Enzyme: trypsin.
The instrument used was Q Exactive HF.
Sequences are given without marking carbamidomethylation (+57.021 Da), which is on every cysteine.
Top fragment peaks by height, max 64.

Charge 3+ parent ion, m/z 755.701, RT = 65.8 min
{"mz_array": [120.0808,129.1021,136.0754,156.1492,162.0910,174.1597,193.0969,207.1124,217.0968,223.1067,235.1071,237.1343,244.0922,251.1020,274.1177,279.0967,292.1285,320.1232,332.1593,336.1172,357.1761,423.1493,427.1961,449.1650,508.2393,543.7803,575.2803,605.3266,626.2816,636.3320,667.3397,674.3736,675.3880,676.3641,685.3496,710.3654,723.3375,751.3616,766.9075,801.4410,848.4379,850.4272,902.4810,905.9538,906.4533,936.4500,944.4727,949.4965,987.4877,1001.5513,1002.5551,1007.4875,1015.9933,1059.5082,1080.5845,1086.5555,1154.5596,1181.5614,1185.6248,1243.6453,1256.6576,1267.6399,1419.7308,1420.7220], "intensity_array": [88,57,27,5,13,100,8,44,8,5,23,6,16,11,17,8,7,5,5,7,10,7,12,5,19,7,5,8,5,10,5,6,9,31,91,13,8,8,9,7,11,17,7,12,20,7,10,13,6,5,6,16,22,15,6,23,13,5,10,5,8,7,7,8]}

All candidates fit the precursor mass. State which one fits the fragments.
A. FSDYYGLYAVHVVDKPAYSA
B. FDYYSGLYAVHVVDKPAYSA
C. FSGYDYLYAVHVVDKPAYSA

C, sequence FSGYDYLYAVHVVDKPAYSA. Match counts for b and y ions: 15 for A, 13 for B and 19 for C.

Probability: 99%
Peak identities:
120.08  F immonium
136.08  Y immonium
207.11  a2
217.10  b2-H2O
223.11  YS-CO internal
235.11  b2
237.13  VH internal
251.10  YS internal
274.12  b3-H2O
279.10  YD internal
292.13  b3
332.16  PAY internal
336.12  GYD internal
423.15  SGYD internal
508.24  y5
543.78  y10^2
636.33  y6
710.37  y13^2
751.36  y7
766.91  y14^2
848.44  y15^2
850.43  y8
905.95  y16^2
906.45  y16^2 isotope
949.50  y9
987.49  y17^2
1007.49  y18-NH3^2
1015.99  y18^2
1059.51  y19^2
1086.56  y10
1185.62  y11
1256.66  y12
1419.73  y13
1420.72  y13 isotope